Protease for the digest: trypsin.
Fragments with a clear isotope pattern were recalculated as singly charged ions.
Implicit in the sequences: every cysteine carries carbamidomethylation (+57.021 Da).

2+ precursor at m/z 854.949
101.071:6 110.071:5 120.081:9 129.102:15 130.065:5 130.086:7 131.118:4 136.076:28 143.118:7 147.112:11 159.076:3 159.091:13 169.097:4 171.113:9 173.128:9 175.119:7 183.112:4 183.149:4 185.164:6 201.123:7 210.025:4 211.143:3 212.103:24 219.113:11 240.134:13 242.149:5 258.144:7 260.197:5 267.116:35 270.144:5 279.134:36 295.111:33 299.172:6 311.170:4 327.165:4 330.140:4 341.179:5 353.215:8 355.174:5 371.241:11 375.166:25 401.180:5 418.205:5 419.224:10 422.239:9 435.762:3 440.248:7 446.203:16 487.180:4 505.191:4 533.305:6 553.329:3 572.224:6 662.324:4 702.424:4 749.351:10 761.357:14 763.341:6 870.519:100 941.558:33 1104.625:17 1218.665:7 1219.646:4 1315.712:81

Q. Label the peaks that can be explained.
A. 175.119 [y1] | 371.241 [y3] | 702.424 [y6] | 870.519 [y8] | 435.762 [y8++] | 941.558 [y9] | 1104.625 [y10] | 1218.665 [y11] | 1315.712 [y12] | 295.111 [b2] | 267.116 [a2] | 169.097 [int AP] | 183.149 [int IP-CO] | 211.143 [int IP] | 212.103 [int PN] | 219.113 [int AF] | 240.134 [int APA] | 311.170 [int VPN] | 375.166 [int PNY] | 446.203 [int PNYA] | 120.081 [immonium F] | 136.076 [immonium Y]

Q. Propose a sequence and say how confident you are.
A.
#1 YMVPNYAPAAFIPVR - 0.99

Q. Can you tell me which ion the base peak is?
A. Ion: y8. m/z: 870.519. Corresponds to the last 8 residues (PAAFIPVR), charge 1+.